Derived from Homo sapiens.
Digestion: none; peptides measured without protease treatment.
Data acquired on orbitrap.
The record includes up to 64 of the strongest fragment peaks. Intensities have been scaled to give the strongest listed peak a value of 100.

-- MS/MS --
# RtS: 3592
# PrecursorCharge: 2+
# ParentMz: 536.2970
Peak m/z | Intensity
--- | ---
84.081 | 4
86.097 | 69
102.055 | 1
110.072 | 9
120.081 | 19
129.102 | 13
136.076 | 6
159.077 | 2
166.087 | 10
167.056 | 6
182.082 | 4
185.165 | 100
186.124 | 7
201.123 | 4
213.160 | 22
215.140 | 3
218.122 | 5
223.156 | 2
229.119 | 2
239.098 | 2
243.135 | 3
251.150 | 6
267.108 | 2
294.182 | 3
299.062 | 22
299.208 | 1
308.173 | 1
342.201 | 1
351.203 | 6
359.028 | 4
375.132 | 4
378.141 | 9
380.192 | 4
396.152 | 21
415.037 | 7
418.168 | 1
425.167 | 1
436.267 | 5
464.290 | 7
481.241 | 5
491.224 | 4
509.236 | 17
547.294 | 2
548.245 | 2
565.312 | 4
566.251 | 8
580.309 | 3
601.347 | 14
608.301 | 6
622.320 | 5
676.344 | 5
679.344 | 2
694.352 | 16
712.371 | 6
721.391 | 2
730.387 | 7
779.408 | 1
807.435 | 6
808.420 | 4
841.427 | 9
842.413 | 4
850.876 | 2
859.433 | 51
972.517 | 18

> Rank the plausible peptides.
1. VIEEHLGKF (confidence 99%)

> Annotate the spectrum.
a2 (185.17); L/I immonium (86.10); y7 (859.43); b2 (213.16); int(EEH) (396.15); F immonium (120.08); y8 (972.52); int(IEEH) (509.24); y5 (601.35); y1 (166.09); H immonium (110.07); y7-H2O (841.43); int(EEH-H2O) (378.14); y6 (730.39); int(GK) (186.12); y4 (464.29); y3 (351.20); int(HL) (251.15); b5 (608.30); int(HLGK) (436.27); y7-NH3 (842.41); K-NH3 immonium (84.08); int(EHL) (380.19); y2 (294.18); a5 (580.31); int(IE) (243.14); int(IE-CO) (215.14); int(EH) (267.11); b6 (721.39); int(HL-CO) (223.16); b3 (342.20); E immonium (102.06); int(LGK) (299.21); int(HLG) (308.17)

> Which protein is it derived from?
Ribosomal protein uL30-like (RPL7L1, Q6DKI1), residues 181 to 189.

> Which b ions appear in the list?
b2, b3, b5 and b6.

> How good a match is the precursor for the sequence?
The computed m/z is 536.2953; the error is therefore +3.2 ppm.